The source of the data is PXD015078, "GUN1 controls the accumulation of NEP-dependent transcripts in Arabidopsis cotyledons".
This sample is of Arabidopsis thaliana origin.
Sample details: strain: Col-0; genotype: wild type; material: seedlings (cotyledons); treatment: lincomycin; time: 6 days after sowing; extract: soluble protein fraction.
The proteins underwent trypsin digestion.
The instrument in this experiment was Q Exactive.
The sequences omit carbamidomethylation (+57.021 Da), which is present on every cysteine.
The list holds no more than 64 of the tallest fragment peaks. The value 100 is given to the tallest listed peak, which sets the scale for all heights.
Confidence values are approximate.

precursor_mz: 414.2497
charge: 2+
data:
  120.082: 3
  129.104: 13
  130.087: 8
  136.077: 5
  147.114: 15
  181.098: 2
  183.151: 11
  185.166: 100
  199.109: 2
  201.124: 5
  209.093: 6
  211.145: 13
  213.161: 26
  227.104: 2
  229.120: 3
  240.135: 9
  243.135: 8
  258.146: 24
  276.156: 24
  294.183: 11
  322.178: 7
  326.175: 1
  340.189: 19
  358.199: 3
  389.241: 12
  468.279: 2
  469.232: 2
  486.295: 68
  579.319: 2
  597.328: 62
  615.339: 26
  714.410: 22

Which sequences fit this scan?
LVEPLEK
Reliability: 99%
Also possible: n/a

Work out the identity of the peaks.
129.10 is y(1)-H2O | 130.09 is y(1)-NH3 | 147.11 is y(1) | 183.15 is int PL-CO | 185.17 is a(2) | 199.11 is int EP-CO | 201.12 is int VE-CO | 209.09 is int EP-H2O | 211.15 is int PL | 213.16 is b(2) | 227.10 is int EP | 229.12 is int VE | 243.14 is int LE | 258.15 is y(2)-H2O | 276.16 is y(2) | 322.18 is int EPL-H2O | 326.18 is int VEP | 340.19 is int EPL | 389.24 is y(3) | 468.28 is y(4)-H2O | 469.23 is int EPLE | 486.30 is y(4) | 597.33 is y(5)-H2O | 615.34 is y(5) | 714.41 is y(6)

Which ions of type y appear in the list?
y1, y2, y3, y4, y5 and y6.

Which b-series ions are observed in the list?
b2.